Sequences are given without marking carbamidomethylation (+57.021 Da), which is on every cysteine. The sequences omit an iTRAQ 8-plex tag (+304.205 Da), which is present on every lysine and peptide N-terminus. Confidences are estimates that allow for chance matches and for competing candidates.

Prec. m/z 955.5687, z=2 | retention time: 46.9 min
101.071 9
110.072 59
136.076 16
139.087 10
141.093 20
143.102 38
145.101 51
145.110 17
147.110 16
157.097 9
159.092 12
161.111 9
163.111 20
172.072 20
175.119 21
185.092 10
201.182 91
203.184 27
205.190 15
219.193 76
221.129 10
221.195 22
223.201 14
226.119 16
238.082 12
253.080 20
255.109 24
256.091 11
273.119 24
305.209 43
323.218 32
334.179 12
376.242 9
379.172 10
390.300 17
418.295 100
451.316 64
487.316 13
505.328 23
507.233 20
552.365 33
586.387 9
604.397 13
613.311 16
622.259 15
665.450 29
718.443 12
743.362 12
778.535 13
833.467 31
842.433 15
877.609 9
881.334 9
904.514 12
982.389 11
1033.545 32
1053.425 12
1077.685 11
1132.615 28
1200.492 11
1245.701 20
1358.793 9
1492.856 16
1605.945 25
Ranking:
#1 ISVNDAEVILTK [confident, 99%]
Matched intensity: 34% | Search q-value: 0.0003
Fragment annotation: a1 (390.300), b1 (418.295), y1 (451.316), b2-H2O (487.316), b2 (505.328), y2 (552.365), b3-H2O (586.387), b3 (604.397), y3 (665.450), b4 (718.443), y4 (778.535), b5 (833.467), y5 (877.609), b6 (904.514), b7 (1033.545), y7 (1077.685), b8 (1132.615), b9 (1245.701), b10 (1358.793), y11 (1492.856)

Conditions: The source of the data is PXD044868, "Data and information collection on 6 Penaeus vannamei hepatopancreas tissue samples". Sample origin: Penaeus vannamei. Protein digestion was performed with trypsin. The instrument used was Q Exactive HF.